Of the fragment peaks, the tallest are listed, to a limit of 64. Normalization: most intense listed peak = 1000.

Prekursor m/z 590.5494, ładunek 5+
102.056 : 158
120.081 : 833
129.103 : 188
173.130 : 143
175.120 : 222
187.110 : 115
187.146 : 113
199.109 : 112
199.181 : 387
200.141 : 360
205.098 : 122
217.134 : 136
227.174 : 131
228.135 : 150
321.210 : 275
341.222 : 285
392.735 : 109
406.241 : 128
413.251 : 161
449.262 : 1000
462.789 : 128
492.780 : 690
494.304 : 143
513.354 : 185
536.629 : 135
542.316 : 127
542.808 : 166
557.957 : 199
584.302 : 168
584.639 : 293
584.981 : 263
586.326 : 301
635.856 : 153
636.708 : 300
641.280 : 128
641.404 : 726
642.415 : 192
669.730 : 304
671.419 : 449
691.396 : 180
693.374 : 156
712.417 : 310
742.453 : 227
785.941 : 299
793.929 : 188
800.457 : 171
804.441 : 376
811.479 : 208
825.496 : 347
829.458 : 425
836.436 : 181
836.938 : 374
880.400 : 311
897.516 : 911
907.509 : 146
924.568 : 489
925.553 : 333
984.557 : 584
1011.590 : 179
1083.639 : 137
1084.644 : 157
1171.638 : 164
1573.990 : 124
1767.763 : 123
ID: LINIGFGNIVSANRIVAIVSPESAPIKR [strong]
Modified residues: none
Calculated monoisotopic mass: 2947.6971 Da
Error: +4.6 ppm
Backbone bonds with an ion: 12 of 27
Protein: Putative regulatory protein SAMN02745219_00477 (SAMN02745219_00477, A0A1M6BQF0)
Order not fixed by the main ion series: I4-N8, S11-I18, S23-A24, P25-K27
Peak annotations:
  102.056 imm E
  120.081 imm F
  175.120 y(1)
  187.110 internal-VS
  199.181 a(2)
  200.141 y(3)-NH3++
  205.098 internal-GF
  227.174 b(2)
  228.135 internal-IN
  341.222 b(3)
  449.262 y(8)++
  492.780 y(9)++
  494.304 b(5)-NH3
  513.354 y(4)
  542.316 y(10)++
  636.708 y(18)+++
  669.730 y(19)+++
  671.419 y(6)
  800.457 y(7)
  829.458 b(8)
  897.516 y(8)
  925.553 b(27)+++
  984.557 y(9)

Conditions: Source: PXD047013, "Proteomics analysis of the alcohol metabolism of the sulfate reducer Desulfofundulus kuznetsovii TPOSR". The biological source of the sample is Desulfofundulus sp. TPOSR. Experimental condition: strain: TPOSR (DSM 110707); genome: GCF_011393055.1; material: cells; treatment: lactate (20 mM) as electron donor; time: mid-exponential phase. The peptides come from proteins digested with trypsin. The fragmentation method was HCD, and the measurements were made on Orbitrap Exploris 480.